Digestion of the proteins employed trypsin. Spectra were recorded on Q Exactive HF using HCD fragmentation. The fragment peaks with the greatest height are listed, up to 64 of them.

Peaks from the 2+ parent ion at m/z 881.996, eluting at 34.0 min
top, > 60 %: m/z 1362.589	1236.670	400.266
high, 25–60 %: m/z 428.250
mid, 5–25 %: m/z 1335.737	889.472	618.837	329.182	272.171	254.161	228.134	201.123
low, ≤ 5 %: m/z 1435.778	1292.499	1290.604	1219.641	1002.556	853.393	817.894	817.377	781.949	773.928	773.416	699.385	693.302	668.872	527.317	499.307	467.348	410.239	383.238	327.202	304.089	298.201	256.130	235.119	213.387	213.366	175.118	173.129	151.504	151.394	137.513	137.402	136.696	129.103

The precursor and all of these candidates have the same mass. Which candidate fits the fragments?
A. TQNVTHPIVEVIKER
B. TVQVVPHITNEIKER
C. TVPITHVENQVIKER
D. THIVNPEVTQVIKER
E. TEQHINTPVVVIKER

Answer: B

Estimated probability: 99%
Peak labels: 173.129 is a2, 175.118 is y1, 201.123 is b2, 327.202 is internal VQV, 329.182 is b3, 410.239 is b4-H2O, 428.250 is b4, 527.317 is b5, 618.837 is y10(2+), 773.416 is y13-NH3(2+), 889.472 is y7, 1002.556 is y8, 1219.641 is y10-NH3, 1236.670 is y10, 1335.737 is y11